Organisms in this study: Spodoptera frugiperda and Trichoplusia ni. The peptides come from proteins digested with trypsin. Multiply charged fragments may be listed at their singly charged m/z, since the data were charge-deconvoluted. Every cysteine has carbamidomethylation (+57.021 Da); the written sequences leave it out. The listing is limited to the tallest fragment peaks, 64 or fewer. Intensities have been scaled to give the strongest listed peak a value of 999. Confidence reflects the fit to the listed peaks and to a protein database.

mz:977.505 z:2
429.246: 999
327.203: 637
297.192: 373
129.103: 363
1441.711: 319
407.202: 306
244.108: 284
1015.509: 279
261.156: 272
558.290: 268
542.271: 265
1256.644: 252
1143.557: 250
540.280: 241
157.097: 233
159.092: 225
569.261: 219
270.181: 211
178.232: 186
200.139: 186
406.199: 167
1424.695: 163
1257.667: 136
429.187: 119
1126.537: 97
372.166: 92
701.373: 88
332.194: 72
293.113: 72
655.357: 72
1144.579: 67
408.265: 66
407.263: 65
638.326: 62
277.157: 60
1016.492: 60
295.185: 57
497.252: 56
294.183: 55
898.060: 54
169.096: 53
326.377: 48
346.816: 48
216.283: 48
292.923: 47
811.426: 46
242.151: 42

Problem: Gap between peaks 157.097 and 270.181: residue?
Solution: Observed difference: 113.084. Matching residue: leucine or isoleucine (L/I). Residue mass: 113.084.

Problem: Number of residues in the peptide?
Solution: It has 18 residues.

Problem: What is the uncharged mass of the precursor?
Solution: First m/z − 1.00728, then × 2: 1952.995 Da.

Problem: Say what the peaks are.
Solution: 261.156 is y2; 332.194 is y3; 429.246 is y4; 558.290 is y5; 1015.509 is y10; 1143.557 is y11; 1256.644 is y12; 1441.711 is y14; 157.097 is b1; 270.181 is b2; 327.203 is b3; 540.280 is y5-H2O; 1126.537 is y11-NH3; 1424.695 is y14-NH3; 129.103 is a1; 169.096 is int. PA; 200.139 is int. AK; 242.151 is int. QI; 244.108 is int. GW; 297.192 is int. PAK; 372.166 is int. WGQ; 429.187 is int. GWGQ; 159.092 is imm. W

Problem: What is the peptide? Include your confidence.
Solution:
1) [Carbamyl]-LIGWGQIQGGETIEPAKN | highly likely

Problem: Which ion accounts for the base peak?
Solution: The ion y4 accounts for m/z 429.246: the last 4 residues (PAKN), charge 1+.

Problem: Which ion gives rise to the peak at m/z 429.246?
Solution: m/z 429.246, ion y4, the last 4 residues (PAKN), charge 1+.

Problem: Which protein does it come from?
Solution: protein-synthesizing GTPase (SFRICE_001666, A0A2H1VHL5, Spodoptera frugiperda), residues 855 to 872 (other genes whose proteins hold it: 3).

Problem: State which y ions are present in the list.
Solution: y2, y3, y4, y5, y10, y11, y12 and y14.